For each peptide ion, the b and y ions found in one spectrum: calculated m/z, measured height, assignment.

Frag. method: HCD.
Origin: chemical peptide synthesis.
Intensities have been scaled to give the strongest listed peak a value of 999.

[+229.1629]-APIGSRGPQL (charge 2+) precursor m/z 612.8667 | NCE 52
132.10 50 y1
260.16 60 y2
301.21 999 b1
357.21 170 y3
398.26 180 b2
406.25 20 b6^2
414.23 70 y4
511.34 110 b3
568.37 130 b4
570.34 20 y5
655.40 50 b5
657.37 20 y6
714.39 70 y7
827.47 30 y8
924.53 40 y9

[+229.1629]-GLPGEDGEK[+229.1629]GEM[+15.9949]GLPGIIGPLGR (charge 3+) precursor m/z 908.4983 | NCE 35
175.12 133 y1
287.19 400 b1
400.28 999 b2
442.28 133 y4
499.30 333 y5
612.38 200 y6
671.37 200 b9^2
683.39 133 b5
699.89 133 b10^2
764.41 333 b11^2
782.49 67 y8
798.42 666 b6
866.43 133 b13^2
870.51 67 y15^2
879.54 932 y9
922.98 266 b14^2
963.54 333 y17^2
984.48 133 b8
1000.01 67 b16^2
1049.65 200 y11
1056.56 67 b17^2
1162.61 266 y21^2

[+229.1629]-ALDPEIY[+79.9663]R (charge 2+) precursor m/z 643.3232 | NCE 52
175.12 859 y1
301.21 759 b1
414.29 320 b2
418.15 160 y2
529.32 999 b3
531.23 200 y3
626.37 50 b4
755.41 60 b5
757.33 290 y5

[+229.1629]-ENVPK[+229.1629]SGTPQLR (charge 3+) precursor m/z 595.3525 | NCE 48
175.12 809 y1
288.20 90 y2
359.21 539 b1
416.26 20 y3
473.26 999 b2
513.31 240 y4
513.82 110 b5^2
557.34 50 b6^2
558.34 10 y8^2
572.32 390 b3
585.85 150 b7^2
606.87 130 y9^2
614.36 110 y5
636.37 90 b8^2
656.40 70 y10^2
669.38 20 b4
671.38 80 y6
713.42 20 y11^2
748.93 10 b10^2
758.42 100 y7
1115.67 10 y8
1212.73 50 y9

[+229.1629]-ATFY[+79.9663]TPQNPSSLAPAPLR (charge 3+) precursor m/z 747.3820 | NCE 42
175.12 569 y1
301.21 390 b1
369.24 110 y7^2
385.26 220 y3
402.26 490 b2
549.32 639 b3
553.35 999 y5
624.38 370 y6
737.47 190 y7
792.35 509 b4
824.50 320 y8
893.40 629 b5
911.53 310 y9
1008.58 679 y10
1122.63 150 y11

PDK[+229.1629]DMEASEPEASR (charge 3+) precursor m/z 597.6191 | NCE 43
175.12 300 y1
213.09 180 b2
262.15 60 y2
280.15 90 y5^2
285.68 240 b3^2
333.19 290 y3
343.19 999 b4^2
408.71 50 b5^2
462.23 130 y4
473.23 50 b6^2
559.28 899 y5
570.34 90 b3
685.37 260 b4
688.33 60 y6
775.36 240 y7
789.89 30 y12^2
816.41 40 b5
846.40 240 y8
847.40 100 y13^2
945.45 30 b6
975.44 110 y9
1106.48 20 y10

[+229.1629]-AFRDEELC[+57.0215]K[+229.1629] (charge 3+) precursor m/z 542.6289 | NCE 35
268.66 113 y2^2
301.21 124 b1
302.69 113 b3^2
325.20 41 y3^2
360.21 422 b4^2
376.28 474 y1
424.73 216 b5^2
448.28 124 b2
489.25 371 b6^2
536.31 999 y2
545.79 93 b7^2
589.81 21 y7^2
604.38 21 b3
625.81 72 b8^2
649.39 391 y3
663.34 82 y8^2
719.40 62 b4
778.43 155 y4
848.45 21 b5
907.48 72 y5
977.49 51 b6
1022.50 41 y6
1090.57 31 b7

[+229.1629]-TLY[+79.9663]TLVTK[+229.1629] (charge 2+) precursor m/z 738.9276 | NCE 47
331.22 999 b1
376.28 579 y1
444.30 599 b2
477.32 699 y2
576.39 300 y3
687.33 310 b3
689.48 140 y4
788.38 210 b4
790.52 90 y5
901.46 140 b5
1000.53 30 b6

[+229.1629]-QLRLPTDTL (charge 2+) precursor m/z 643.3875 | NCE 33
233.15 30 y2
358.23 40 b1
370.75 20 b4^2
469.80 20 b6^2
471.31 10 b2
527.32 999 b7^2
546.28 40 y5
577.84 100 b8^2
627.41 20 b3
659.36 20 y6
740.50 10 b4
815.46 10 y7
928.55 20 y8

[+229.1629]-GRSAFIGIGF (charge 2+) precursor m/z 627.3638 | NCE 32
166.09 210 y1
223.11 430 y2
287.19 30 b1
336.19 50 y3
374.72 130 b5^2
393.21 40 y4
431.26 230 b6^2
443.29 20 b2
459.77 929 b7^2
506.30 30 y5
516.31 999 b8^2
530.32 20 b3
544.82 799 b9^2
601.36 40 b4
748.43 140 b5
861.51 170 b6
918.54 599 b7
1031.62 170 b8
1088.64 90 b9

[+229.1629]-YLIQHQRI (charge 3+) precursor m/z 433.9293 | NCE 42
132.10 10 y1
277.16 30 y4^2
288.20 50 y2
393.23 999 b1
416.26 150 y3
506.32 579 b2
553.32 140 y4
619.40 80 b3
681.38 60 y5
747.46 20 b4
794.46 10 y6

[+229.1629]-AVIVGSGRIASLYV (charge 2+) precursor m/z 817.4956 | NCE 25
281.15 100 y2
301.21 330 b1
400.28 360 b2
485.31 90 b8^2
513.36 340 b3
577.37 90 b10^2
612.43 310 b4
620.88 100 b11^2
677.42 390 b12^2
758.96 999 b13^2
1022.56 270 y10
1121.63 290 y11
1234.72 240 y12
1333.78 130 y13

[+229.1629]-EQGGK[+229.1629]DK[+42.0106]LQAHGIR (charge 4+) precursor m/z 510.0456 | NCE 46
175.12 330 y1
241.65 210 y4^2
277.16 10 y5^2
288.20 50 y2
345.22 380 y3
359.21 170 b1
479.79 100 b5^2
482.28 320 y4
487.27 110 b2
519.30 10 b10^3
537.30 999 b6^2
544.29 60 b3
553.32 320 y5
601.31 40 b4
622.36 340 b7^2
678.90 60 b8^2
681.38 170 y6
742.93 20 b9^2
794.46 50 y7
1073.60 20 b6